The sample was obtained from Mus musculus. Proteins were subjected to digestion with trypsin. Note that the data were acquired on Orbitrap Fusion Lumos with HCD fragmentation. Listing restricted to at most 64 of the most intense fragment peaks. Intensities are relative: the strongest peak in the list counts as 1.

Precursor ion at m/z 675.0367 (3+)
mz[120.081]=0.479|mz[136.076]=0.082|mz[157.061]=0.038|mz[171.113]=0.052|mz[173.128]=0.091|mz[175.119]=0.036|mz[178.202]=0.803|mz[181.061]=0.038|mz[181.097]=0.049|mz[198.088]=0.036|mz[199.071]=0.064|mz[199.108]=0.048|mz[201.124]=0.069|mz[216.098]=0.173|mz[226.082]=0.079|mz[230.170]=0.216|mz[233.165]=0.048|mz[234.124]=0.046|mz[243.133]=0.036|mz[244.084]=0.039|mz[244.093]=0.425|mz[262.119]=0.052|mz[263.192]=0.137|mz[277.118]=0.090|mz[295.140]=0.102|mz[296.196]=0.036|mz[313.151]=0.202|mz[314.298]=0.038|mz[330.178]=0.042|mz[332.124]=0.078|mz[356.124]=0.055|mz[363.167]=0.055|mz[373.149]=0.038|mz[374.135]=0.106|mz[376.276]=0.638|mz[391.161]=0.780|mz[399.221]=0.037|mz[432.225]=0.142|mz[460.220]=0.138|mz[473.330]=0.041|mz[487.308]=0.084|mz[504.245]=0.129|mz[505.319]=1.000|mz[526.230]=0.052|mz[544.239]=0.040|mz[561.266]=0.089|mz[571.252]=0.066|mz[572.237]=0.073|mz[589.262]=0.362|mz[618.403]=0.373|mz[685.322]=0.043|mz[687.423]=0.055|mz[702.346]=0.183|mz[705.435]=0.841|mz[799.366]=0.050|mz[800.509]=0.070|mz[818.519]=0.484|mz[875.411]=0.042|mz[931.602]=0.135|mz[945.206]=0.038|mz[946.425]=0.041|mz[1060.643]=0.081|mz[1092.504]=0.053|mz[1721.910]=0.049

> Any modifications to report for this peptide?
Yes: a TMT 6/10/11-plex tag on K15.

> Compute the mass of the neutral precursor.
Taking the proton mass 1.00728 off the m/z and then multiplying by 3 gives 2022.088 Da.

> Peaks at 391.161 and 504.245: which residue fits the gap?
That is a gap of 113.084, so it matches leucine or isoleucine (L/I) (residue mass 113.084).

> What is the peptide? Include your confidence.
{"NEFIPTNFEILSLEK[+229.1629]": "99%"}

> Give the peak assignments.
[(376.276, "y1"), (505.319, "y2"), (618.403, "y3"), (705.435, "y4"), (818.519, "y5"), (931.602, "y6"), (1060.643, "y7"), (244.093, "b2"), (391.161, "b3"), (504.245, "b4"), (702.346, "b6"), (1092.504, "b9"), (487.308, "y2-18"), (687.423, "y4-18"), (800.509, "y5-18"), (226.082, "b2-18"), (373.149, "b3-18"), (374.135, "b3-17"), (685.322, "b6-17"), (799.366, "b7-17"), (946.425, "b8-17"), (216.098, "a2"), (363.167, "a3"), (171.113, "internal PT-28"), (173.128, "internal LS-28"), (181.097, "internal PT-18"), (199.108, "internal PT"), (201.124, "internal LS"), (234.124, "internal NF-28"), (243.133, "internal EI"), (262.119, "internal NF"), (277.118, "internal EF"), (295.140, "internal PTN-18"), (313.151, "internal PTN"), (460.220, "internal PTNF"), (589.262, "internal PTNFE"), (120.081, "imm F"), (230.170, "whole tag")]

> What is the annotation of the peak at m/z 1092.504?
Peak m/z 1092.504 -> b9: the first 9 residues (NEFIPTNFE), charge 1+.

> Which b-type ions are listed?
b2, b3, b4, b6 and b9.